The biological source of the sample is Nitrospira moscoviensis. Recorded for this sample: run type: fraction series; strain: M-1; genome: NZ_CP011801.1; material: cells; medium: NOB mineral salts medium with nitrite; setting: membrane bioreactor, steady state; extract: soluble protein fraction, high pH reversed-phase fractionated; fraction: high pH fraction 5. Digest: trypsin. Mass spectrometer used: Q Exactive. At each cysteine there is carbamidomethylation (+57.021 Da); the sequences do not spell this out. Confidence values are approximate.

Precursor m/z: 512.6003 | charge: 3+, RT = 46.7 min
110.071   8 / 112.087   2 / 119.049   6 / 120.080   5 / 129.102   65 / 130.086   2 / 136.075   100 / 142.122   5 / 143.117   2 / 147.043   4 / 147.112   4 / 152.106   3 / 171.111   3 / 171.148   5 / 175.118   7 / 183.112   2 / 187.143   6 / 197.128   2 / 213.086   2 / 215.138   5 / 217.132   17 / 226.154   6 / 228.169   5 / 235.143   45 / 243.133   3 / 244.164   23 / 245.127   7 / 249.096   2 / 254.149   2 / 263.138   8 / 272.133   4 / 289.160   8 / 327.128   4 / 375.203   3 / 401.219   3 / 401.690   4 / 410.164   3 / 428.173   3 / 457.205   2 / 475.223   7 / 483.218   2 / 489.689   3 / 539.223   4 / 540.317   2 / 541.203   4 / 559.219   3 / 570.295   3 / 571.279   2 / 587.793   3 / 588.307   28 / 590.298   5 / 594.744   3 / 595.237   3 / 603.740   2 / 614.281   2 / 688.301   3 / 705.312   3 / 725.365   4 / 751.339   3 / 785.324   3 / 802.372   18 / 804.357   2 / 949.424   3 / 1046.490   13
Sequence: YVVKPFPDNTMPK
Confidence: firm
Alternatives: -
PTMs: none
Chemical formula: C72H110N16O19S
Theoretical neutral mass: 1534.7854 Da
Cleavages seen: 10 of 12
Protein: Putative dihem cytochrome c (NITMOv2_3642, A0A0K2GGR8)
Residues: 394-406
Organism: Nitrospira moscoviensis
Labelled peaks:
  120.080 imm F
  129.102 y1-H2O
  130.086 y1-NH3
  136.075 imm Y
  147.112 y1
  213.086 internal-PD
  226.154 y2-H2O
  228.169 internal-VK
  235.143 a2
  244.164 y2
  245.127 b2-H2O
  263.138 b2
  327.128 internal-PDN
  375.203 y3
  401.690 y7 2+
  428.173 internal-PDNT
  457.205 internal-PFPD
  475.223 y8 2+
  587.793 y10 2+
  590.298 y5
  705.312 y6
  802.372 y7
  1046.490 y9